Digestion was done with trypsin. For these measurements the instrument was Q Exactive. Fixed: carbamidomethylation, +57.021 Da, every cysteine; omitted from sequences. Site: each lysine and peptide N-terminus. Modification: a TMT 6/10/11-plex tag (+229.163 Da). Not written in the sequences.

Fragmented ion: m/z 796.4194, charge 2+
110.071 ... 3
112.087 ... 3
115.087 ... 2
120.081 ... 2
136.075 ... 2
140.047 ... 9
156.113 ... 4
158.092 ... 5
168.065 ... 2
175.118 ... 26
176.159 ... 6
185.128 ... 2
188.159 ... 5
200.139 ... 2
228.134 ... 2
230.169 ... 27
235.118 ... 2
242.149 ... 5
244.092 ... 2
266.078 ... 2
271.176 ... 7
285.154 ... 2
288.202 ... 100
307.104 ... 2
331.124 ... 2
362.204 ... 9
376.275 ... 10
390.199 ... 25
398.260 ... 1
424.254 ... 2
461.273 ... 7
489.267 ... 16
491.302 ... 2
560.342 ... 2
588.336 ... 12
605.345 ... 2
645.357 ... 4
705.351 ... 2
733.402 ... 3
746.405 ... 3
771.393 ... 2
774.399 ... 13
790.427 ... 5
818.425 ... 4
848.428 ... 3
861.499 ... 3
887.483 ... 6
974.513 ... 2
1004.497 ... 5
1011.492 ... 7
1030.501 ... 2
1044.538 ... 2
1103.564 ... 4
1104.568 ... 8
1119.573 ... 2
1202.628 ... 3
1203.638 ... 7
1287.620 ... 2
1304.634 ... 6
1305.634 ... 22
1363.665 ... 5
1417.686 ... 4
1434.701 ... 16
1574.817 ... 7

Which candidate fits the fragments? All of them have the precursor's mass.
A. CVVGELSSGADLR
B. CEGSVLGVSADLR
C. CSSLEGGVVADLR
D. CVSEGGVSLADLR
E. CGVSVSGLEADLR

The answer is A. b and y ions that find a matching peak: 14 for A, 5 for B, 5 for C, 9 for D and 5 for E.

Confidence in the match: very strong, 99%
Peak annotations: 288.202 = y2; 230.169 = intact tag; 175.118 = y1; 390.199 = b1; 489.267 = b2; 774.399 = b5; 588.336 = b3; 362.204 = a1; 271.176 = y2-NH3; 461.273 = a2; 887.483 = b6; 1304.634 = b11; 158.092 = y1-NH3; 1004.497 = y10; 1103.564 = y11; 645.357 = b4; 112.087 = R-NH3 immonium; 1202.628 = y12; 746.405 = a5; 705.351 = y7; 974.513 = b7; 244.092 = int GAD; 560.342 = a3; 331.124 = int SGAD